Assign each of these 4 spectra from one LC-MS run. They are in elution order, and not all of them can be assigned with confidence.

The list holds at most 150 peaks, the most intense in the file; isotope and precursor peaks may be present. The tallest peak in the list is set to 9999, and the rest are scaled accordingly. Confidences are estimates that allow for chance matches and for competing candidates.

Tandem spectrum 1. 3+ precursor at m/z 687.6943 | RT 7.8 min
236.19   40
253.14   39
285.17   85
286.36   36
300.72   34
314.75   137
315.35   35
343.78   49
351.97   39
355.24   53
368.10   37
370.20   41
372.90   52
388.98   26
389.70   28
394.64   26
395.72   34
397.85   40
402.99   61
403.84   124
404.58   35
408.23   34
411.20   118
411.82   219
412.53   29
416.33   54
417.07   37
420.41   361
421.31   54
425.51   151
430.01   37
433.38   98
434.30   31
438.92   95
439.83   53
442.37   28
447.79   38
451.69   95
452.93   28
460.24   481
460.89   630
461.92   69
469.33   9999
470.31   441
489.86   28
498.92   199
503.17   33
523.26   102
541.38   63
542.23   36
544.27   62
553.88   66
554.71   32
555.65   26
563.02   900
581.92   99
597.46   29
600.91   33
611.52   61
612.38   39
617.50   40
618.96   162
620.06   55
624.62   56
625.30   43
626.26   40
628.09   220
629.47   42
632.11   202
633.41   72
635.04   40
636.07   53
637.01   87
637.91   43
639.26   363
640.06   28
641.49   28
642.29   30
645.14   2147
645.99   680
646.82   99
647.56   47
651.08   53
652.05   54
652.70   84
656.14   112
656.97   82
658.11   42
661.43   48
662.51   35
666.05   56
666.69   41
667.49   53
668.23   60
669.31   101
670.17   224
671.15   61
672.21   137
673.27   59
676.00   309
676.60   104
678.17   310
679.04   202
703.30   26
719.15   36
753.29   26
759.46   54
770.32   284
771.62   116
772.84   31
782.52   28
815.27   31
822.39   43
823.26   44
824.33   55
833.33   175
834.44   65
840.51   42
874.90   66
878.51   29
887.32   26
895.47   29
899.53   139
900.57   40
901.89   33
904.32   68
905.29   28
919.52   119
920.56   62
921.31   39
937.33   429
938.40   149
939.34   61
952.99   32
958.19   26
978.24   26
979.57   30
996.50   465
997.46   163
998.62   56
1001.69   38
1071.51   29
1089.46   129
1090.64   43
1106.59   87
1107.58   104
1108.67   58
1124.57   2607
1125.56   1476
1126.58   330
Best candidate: not identified

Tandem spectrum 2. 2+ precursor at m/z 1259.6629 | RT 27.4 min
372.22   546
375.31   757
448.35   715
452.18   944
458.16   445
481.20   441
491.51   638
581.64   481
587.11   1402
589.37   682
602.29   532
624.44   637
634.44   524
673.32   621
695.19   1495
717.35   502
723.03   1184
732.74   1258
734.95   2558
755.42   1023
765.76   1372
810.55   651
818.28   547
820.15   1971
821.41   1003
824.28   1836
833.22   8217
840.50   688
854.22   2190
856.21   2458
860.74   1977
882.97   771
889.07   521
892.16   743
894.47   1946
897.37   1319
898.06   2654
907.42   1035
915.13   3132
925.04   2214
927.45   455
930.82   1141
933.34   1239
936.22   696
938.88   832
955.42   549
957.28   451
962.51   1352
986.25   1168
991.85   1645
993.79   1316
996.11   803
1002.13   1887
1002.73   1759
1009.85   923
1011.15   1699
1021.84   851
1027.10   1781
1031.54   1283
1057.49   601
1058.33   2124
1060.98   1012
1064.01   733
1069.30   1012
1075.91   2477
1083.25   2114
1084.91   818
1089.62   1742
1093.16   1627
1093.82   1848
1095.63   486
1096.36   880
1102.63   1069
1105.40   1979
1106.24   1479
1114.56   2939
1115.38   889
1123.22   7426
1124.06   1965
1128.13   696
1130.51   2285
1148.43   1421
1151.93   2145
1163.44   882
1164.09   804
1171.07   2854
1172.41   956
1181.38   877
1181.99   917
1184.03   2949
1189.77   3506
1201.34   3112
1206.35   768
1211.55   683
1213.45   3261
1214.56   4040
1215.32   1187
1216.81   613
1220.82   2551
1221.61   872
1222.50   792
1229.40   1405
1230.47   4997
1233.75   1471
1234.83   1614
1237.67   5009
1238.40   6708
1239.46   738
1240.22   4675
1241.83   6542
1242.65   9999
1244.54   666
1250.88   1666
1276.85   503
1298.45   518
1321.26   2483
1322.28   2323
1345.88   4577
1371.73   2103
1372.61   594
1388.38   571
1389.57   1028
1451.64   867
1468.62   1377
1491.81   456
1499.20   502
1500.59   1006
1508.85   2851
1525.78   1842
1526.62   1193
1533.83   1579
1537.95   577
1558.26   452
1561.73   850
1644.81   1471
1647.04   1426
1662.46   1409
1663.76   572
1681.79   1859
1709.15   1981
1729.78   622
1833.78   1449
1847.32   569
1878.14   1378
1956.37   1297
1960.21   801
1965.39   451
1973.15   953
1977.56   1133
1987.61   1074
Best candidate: IC(+57.02)PQPEEHRIQHHTLLASPVR
Conf.: very strong
Species: Bos taurus
Fragment annotation: 458.16 y4 | 481.20 b4-H2O | 624.44 y6-H2O | 755.42 y7 | 833.22 y14 2+ | 854.22 b7 | 993.79 y9 | 1123.22 y19 2+ or b19 2+ | 1130.51 b9-NH3 or y10 | 1242.65 b10-H2O | 1250.88 prec-H2O 2+ | 1371.73 y12 | 1372.61 y12 13C | 1525.78 b12 | 1526.62 b12 13C | 1644.81 b13-H2O

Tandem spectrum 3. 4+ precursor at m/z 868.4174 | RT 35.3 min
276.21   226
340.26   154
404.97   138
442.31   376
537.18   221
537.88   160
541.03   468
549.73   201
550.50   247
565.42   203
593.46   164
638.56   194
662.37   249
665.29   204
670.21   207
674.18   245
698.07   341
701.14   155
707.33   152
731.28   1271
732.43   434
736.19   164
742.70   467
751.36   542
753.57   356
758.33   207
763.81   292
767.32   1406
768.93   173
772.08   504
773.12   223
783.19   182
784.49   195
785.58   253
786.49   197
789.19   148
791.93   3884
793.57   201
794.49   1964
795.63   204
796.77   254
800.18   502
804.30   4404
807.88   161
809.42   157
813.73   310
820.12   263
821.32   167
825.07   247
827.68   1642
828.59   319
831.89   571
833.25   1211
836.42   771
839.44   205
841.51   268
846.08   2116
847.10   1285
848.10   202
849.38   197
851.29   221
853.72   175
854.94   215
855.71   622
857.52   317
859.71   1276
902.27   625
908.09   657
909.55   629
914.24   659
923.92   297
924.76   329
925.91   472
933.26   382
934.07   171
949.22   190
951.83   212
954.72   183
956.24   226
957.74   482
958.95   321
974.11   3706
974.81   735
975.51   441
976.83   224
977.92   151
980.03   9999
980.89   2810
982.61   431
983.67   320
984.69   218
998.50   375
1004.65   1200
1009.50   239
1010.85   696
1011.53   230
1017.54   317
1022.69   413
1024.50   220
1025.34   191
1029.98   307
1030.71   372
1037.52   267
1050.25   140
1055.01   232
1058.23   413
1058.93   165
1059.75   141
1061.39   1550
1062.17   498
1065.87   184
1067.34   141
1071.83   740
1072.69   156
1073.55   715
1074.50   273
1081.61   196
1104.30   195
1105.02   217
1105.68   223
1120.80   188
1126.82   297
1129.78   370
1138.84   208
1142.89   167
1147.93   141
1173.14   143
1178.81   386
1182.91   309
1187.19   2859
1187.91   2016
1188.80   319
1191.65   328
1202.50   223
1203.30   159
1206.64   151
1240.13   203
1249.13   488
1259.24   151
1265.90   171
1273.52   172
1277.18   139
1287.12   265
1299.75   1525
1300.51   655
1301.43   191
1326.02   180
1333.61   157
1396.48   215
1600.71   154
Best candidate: EEFKPNKPKPC(+57.02)GLC(+57.02)NQFGHEVKDC(+57.02)EGLPR
Conf.: very strong
Species: Homo sapiens
Fragment annotation: 442.31 y4 | 731.28 y6 | 732.43 y6 13C | 791.93 y20 3+ | 833.25 b21 3+ | 836.42 y14 2+ | 846.08 y7 | 847.10 y7 13C | 980.03 y25 3+ | 1004.65 b25-H2O 3+ | 1073.55 y9 | 1074.50 y9 13C | 1187.19 y20 2+ | 1202.50 y10 | 1249.13 b21 2+ | 1299.75 y22 2+ | 1396.48 y12

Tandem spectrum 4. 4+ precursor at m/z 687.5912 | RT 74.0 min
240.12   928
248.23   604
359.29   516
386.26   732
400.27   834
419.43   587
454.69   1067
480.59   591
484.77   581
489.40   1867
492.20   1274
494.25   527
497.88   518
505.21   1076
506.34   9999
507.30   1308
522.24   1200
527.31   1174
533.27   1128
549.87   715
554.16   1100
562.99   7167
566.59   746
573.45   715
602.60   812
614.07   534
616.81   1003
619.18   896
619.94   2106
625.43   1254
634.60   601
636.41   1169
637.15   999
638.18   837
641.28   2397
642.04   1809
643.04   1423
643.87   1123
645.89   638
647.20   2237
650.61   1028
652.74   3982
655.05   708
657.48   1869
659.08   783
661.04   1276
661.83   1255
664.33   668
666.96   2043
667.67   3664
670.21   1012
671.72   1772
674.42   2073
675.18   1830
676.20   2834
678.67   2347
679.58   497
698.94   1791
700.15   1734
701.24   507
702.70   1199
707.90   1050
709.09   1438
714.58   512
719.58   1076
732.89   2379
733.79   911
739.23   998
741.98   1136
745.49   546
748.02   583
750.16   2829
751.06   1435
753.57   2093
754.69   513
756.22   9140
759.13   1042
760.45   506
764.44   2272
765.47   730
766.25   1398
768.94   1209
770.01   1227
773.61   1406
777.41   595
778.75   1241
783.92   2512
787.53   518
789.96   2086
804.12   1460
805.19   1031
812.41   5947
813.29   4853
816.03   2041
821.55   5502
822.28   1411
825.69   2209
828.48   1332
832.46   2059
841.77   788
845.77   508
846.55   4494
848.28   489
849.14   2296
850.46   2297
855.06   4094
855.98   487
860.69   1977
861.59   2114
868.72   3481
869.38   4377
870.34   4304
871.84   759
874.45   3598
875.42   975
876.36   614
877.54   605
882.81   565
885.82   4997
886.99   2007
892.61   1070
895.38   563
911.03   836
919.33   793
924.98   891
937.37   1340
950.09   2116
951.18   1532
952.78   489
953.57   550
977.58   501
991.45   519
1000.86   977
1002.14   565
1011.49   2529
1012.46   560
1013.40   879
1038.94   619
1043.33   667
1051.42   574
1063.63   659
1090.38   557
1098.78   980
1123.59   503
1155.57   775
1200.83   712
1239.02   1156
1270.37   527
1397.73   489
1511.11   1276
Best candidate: GAIREFAEHIC(+57.02)LLMEKVNNSC(+57.02)QK
Conf.: very strong
Species: Homo sapiens
Fragment annotation: 489.40 y8 2+ | 506.34 b9 2+ | 522.24 y4 | 527.31 b5 | 562.99 b10 2+ | 674.42 b6 | 745.49 b7 | 750.16 y6 | 751.06 y6 13C | 756.22 b13 2+ | 812.41 y13 2+ | 821.55 b14 2+ | 849.14 y7 | 869.38 y14 2+ | 874.45 b8 | 875.42 b8 13C | 885.82 b15 2+ | 937.37 y15 2+ | 950.09 b16 2+ | 977.58 y8 | 1002.14 y16 2+ | 1011.49 b9 | 1012.46 b9 13C | 1397.73 b12

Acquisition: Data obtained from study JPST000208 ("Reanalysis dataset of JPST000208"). Sample from Homo sapiens. The sample: material: cultured cells; health: colorectal cancer; mixed cell lines: SW480 (non-metastatic) and SW620 (metastatic). The sample was digested using trypsin. Acquisition instrument: LTQ Orbitrap Velos. Fragment m/z values are accurate only to about 0.5.